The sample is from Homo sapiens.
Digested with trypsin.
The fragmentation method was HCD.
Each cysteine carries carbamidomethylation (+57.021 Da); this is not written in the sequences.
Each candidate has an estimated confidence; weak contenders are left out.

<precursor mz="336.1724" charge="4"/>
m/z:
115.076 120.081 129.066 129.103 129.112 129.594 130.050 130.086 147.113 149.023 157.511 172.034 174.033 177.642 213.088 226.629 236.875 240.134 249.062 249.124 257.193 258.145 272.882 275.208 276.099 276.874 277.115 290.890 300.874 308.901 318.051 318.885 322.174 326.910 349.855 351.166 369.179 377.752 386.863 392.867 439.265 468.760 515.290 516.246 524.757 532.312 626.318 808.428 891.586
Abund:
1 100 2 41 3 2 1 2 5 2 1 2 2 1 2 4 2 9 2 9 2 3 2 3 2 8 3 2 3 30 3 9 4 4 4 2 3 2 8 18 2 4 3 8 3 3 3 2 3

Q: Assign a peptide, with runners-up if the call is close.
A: FEEKFEQEKK
Estimated probability: 99%
Other candidates: nothing close

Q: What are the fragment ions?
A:
120.081,immonium F
129.103,y1-H2O
129.594,y2-NH3²⁺
130.086,y1-NH3
147.113,y1
249.124,a2
258.145,y4-NH3²⁺
275.208,y2
277.115,b2
322.174,y5-H2O²⁺
468.760,y7²⁺
515.290,y4-NH3
516.246,b4-H2O
532.312,y4
808.428,y6

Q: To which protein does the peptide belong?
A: Protein FAM13C (FAM13C, Q8NE31), residues 303 to 312.

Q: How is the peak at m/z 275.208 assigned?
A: For m/z 275.208, the assignment is y2: the last 2 residues (KK), charge 1+.